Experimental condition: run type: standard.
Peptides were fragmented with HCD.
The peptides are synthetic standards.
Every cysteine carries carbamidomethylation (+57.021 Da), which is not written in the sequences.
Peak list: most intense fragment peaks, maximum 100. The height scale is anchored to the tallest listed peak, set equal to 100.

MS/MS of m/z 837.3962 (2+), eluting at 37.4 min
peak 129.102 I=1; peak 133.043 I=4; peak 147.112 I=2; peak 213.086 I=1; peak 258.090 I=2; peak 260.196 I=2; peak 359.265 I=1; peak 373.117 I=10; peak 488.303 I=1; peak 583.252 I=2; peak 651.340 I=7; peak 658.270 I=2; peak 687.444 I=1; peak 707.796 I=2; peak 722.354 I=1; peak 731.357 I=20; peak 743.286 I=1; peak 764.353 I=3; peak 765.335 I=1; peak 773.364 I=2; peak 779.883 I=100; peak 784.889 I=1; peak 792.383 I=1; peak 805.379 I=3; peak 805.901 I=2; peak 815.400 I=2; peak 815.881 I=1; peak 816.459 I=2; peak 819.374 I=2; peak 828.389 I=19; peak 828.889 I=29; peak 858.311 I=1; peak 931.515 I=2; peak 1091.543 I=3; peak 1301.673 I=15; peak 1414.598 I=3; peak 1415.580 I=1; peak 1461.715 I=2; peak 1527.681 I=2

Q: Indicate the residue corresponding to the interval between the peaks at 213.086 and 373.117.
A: The residue matching the gap of 160.031 is cysteine (C) with carbamidomethylation, residue mass 160.031.

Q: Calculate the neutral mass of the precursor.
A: Subtract 1.00728 from the m/z and multiply the result by 2: 1672.778 Da.

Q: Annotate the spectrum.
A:
147.112	y1
260.196	y2
359.265	y3
488.303	y4
687.444	y6
931.515	y8
1091.543	y9
1301.673	y11
651.340	y11²⁺
1461.715	y12
731.357	y12²⁺
779.883	y13²⁺
213.086	b2
373.117	b3
583.252	b5
743.286	b6
858.311	b7
658.270	b11²⁺
1414.598	b12
707.796	b12²⁺
1527.681	b13
764.353	b13²⁺
129.102	y1-H2O
722.354	y12-H2O²⁺
828.389	precursor-H2O²⁺
828.889	precursor-NH3²⁺
258.090	int PC
133.043	imm(C(cam))

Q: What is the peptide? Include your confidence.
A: DPCPLCDEAKEVLK (almost certain)